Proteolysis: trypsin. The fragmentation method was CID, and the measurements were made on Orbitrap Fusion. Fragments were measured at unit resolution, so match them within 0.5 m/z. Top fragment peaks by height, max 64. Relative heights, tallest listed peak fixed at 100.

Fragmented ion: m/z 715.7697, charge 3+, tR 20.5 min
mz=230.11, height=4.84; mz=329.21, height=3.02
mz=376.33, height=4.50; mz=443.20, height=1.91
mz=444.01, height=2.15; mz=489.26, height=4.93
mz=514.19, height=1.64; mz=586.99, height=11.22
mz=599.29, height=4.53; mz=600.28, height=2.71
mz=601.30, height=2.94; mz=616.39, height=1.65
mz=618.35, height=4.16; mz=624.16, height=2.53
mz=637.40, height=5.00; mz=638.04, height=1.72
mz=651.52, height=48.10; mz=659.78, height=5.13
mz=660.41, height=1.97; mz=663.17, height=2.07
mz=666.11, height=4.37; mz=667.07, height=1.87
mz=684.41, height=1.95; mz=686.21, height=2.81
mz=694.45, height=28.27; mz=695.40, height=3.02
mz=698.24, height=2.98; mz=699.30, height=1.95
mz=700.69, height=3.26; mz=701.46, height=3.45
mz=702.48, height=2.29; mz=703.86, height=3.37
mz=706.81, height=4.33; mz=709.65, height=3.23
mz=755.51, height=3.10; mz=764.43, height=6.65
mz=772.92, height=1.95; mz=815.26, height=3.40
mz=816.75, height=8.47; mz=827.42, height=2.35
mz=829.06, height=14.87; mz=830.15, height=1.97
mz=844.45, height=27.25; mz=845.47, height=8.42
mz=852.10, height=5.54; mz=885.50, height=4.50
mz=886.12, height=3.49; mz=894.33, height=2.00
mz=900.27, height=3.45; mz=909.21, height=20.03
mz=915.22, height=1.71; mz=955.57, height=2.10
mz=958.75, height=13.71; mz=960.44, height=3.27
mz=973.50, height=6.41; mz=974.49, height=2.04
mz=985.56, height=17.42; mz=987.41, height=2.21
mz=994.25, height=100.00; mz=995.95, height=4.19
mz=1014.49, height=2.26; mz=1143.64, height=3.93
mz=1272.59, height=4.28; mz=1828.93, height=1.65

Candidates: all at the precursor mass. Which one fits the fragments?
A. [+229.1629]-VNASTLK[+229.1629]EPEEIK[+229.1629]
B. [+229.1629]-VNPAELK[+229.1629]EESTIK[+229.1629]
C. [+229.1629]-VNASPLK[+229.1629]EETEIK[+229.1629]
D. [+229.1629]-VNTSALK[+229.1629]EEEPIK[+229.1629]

A
Series b and y, matched ions: 21 for A, 9 for B, 15 for C and 15 for D.

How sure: almost certain
Fragment matches: 329.21 [b1+] | 376.33 [y1+] | 443.20 [b2+] | 489.26 [y2+] | 514.19 [b3+] | 586.99 [b7++] | 618.35 [y3+] | 651.52 [b8++] | 666.11 [y7++] | 755.51 [b10-H2O++] | 815.26 [b6+] | 816.75 [y10++] | 827.42 [y5-NH3+] | 829.06 [b11++] | 844.45 [y5+] | 845.47 [y5+ M+1] | 852.10 [y11++] | 885.50 [b12++] | 909.21 [y12++] | 955.57 [y6-H2O+] | 973.50 [y6+] | 974.49 [y6+ M+1]